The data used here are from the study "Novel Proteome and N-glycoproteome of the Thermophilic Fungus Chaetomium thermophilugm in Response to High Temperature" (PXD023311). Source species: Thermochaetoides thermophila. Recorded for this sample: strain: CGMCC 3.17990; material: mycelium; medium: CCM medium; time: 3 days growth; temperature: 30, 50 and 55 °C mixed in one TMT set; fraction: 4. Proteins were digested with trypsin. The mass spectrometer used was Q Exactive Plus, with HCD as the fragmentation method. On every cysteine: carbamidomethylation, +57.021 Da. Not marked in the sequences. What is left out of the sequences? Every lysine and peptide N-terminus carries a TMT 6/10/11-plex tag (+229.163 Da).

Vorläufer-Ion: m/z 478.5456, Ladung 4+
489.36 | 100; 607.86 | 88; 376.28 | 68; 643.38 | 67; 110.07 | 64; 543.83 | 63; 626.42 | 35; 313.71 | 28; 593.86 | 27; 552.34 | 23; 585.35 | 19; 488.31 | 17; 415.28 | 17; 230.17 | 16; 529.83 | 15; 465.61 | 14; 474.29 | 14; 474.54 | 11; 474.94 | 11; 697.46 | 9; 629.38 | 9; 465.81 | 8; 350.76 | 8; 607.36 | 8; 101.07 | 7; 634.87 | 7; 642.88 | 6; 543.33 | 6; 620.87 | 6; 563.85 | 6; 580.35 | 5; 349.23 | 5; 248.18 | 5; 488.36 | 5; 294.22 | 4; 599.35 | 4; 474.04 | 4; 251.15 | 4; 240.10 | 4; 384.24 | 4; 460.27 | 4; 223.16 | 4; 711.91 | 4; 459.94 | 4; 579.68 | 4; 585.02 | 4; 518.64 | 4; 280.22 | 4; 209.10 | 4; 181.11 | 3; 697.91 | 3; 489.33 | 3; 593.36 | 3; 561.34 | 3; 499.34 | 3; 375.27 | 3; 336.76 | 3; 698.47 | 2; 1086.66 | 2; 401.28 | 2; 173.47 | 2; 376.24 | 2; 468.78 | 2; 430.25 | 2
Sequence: KLEEQQAHLK (confidence 0.99)
Monoisotopic mass: 1910.1558 Da | Matched intensity: 73% | Source protein: ATPase inhibitor, mitochondrial (CTHT_0054400, G0SBQ4) | Position in protein: 71-80 | Observed mass: 1910.153 Da
Ions assigned: 489.36 [y2], 607.86 [b6++], 376.28 [y1], 643.38 [b7++], 110.07 [immonium H], 543.83 [b5++], 626.42 [y3], 313.71 [y3++], 415.28 [b3++], 230.17 [intact tag], 474.29 [prec-NH3++++], 474.54 [prec-NH3++++ iso1], 474.94 [b8+++], 697.46 [y4], 350.76 [b2++], 101.07 [immonium Q], 634.87 [b7-NH3++], 349.23 [y4++], 294.22 [b1++], 599.35 [b6-NH3++], 474.04 [prec-H2O++++], 251.15 [int(HL)], 223.16 [int(HL-CO)], 711.91 [b8++], 209.10 [int(AH)], 181.11 [int(AH-CO)], 1086.66 [b5], 468.78 [y6-NH3++]